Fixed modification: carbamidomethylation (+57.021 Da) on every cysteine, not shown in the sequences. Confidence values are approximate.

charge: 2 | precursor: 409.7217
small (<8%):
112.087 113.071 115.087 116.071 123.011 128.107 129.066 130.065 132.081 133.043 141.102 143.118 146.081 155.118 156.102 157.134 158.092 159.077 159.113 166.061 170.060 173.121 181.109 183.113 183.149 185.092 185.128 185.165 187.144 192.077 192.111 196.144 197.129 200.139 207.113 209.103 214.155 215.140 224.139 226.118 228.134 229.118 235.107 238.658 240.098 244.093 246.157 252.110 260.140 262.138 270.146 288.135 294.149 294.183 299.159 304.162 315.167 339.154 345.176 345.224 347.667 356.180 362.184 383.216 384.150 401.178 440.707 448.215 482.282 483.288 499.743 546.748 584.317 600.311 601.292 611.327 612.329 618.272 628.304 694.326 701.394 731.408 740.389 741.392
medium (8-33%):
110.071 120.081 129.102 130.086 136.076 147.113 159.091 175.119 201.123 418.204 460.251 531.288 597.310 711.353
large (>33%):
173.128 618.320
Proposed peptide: SLSINER, 99%
Molecular formula: C33H59N11O13
Matched intensity: 51%
Order taken from the database: none
Peak annotations: 112.087: immonium R-NH3; 158.092: y1-NH3; 173.128: a2; 175.119: y1; 183.113: b2-H2O; 200.139: int IN-CO; 201.123: b2; 228.134: int IN; 244.093: int NE; 270.146: b3-H2O; 304.162: y2; 315.167: int SIN; 401.178: y3-NH3; 418.204: y3; 531.288: y4; 600.311: y5-H2O; 601.292: y5-NH3; 618.320: y5; 731.408: y6
Apparently also in the isolation window: VETWNHDVAR (3+, m/z 409.54): 229.118: b2; 246.157: y2; 345.224: y3; 460.251: y4; 597.310: y5; 711.353: y6

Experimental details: Digested with trypsin. Tandem mass spectra were obtained on Orbitrap Exploris 480 by means of HCD fragmentation.